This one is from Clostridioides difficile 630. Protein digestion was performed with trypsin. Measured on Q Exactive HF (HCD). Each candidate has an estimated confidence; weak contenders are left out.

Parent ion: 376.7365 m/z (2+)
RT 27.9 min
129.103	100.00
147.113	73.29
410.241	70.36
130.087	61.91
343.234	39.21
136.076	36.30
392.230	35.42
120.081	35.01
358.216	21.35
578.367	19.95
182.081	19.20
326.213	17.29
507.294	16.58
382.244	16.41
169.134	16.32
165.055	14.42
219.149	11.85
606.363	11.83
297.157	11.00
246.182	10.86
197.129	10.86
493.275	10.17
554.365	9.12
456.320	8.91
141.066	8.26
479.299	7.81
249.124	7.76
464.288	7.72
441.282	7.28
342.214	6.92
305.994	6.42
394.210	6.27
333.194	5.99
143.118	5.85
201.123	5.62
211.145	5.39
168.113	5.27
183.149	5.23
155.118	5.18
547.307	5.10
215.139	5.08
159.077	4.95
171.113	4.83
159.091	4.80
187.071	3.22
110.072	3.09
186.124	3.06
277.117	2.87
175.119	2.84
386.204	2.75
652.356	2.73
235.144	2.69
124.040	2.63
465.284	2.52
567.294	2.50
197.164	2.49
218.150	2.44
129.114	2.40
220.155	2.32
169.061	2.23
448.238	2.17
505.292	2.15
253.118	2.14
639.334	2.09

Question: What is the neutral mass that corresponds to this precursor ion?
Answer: That works out to 751.458 Da: (m/z − 1.00728) × 2.

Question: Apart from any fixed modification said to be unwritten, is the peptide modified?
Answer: The answer is yes: cyclisation to pyroglutamate on the N-terminus.

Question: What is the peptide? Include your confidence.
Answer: [-17.0265]-QGKLPVK
Confidence: 0.99

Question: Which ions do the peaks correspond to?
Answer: y1-H2O+ = 129.103 | y1-NH3+ = 130.087 | a2+ = 141.066 | y1+ = 147.113 | b2+ = 169.061 | internal PV-CO = 169.134 | internal LP-CO = 183.149 | internal GK = 186.124 | internal PV = 197.129 | internal LP = 211.145 | y2+ = 246.182 | b3+ = 297.157 | y3+ = 343.234 | a4+ = 382.244 | b4-H2O+ = 392.230 | b4+ = 410.241 | y4+ = 456.320 | a5+ = 479.299 | b5+ = 507.294 | a6+ = 578.367 | b6+ = 606.363